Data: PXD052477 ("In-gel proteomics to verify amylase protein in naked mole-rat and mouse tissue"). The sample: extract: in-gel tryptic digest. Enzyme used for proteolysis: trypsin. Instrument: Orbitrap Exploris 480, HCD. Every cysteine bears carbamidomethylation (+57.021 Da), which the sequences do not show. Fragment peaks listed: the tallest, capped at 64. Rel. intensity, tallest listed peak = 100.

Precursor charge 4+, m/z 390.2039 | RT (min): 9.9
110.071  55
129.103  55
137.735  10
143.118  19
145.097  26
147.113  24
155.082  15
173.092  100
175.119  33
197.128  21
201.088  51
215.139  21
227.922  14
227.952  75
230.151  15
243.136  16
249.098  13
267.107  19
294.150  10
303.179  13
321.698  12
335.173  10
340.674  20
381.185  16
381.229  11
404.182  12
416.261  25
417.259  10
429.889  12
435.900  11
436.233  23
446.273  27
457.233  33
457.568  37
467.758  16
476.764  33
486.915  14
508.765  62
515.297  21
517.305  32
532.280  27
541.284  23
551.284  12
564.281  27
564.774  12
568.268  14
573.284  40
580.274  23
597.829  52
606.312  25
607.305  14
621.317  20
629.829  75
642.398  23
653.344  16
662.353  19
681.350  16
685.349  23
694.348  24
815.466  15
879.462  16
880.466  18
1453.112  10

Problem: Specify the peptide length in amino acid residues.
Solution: Its length is 13 residues.

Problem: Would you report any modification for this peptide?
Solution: Yes; oxidation on M12.

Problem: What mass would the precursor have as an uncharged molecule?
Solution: Taking the proton mass 1.00728 off the m/z and then multiplying by 4 gives 1556.786 Da.

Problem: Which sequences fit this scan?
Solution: VAEIEHAEKEKM[Oxidation]K (99%)

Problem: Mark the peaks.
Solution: immonium H 110.07; y1-H2O 129.10; a2 143.12; y1 147.11; y2-CH4SO 230.15; y2 294.15; y8-CH4SO++ 476.76; y12+++ 486.92; y8++ 508.77; y9-CH4SO++ 541.28; y4 551.28; y9-H2O++ 564.28; y9-NH3++ 564.77; y9++ 573.28; y10-CH4SO++ 597.83; y10-NH3++ 621.32; y10++ 629.83; y5-NH3 662.35; y11-H2O++ 685.35; y11++ 694.35; y7-CH4SO 815.47; y7 879.46

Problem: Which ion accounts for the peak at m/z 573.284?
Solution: At m/z 573.284 the ion is y9++, which denotes the last 9 residues (EHAEKEKMK), charge 2+.

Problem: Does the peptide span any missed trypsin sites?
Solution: 2 missed, following K9 and K11.